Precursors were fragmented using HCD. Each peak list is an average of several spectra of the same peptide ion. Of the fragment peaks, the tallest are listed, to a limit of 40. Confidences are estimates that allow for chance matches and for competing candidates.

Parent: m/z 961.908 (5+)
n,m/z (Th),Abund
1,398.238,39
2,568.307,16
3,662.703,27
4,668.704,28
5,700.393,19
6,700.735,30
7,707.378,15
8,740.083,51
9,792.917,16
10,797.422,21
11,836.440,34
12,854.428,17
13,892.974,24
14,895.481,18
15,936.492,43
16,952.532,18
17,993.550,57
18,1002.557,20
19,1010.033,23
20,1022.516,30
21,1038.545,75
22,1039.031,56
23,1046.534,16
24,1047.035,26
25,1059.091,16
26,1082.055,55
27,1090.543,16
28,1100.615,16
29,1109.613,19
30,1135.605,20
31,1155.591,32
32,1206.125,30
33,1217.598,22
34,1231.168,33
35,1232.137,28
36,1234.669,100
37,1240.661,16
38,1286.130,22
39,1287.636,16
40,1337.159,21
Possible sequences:
  QVTLRESGPALVKPTQTLTLTC[+57.0215]TFSGFSLSTAGMSVGWIRQPPGK, probability 90%
Matched intensity: 50%
Bonds covered: 10 of 44
Order not shown by the fragments: Q1-T21, S25-G26, T31-Q41, P42-K45
Fragment assignments: 398.238 y4 | 568.307 b11-NH3++ | 792.917 y15++ | 797.422 b7-NH3 | 836.440 y16++ | 854.428 b8-NH3 | 892.974 y17++ | 895.481 b17-NH3++ | 936.492 y18++ | 1002.557 b19-NH3++ | 1010.033 y19++ | 1022.516 b10-NH3 | 1059.091 b20-NH3++ | 1082.055 y21++ | 1109.613 b21-NH3++ | 1135.605 b11-NH3 | 1155.591 y22++ | 1206.125 y23++ | 1234.669 b12-NH3 | 1286.130 y24++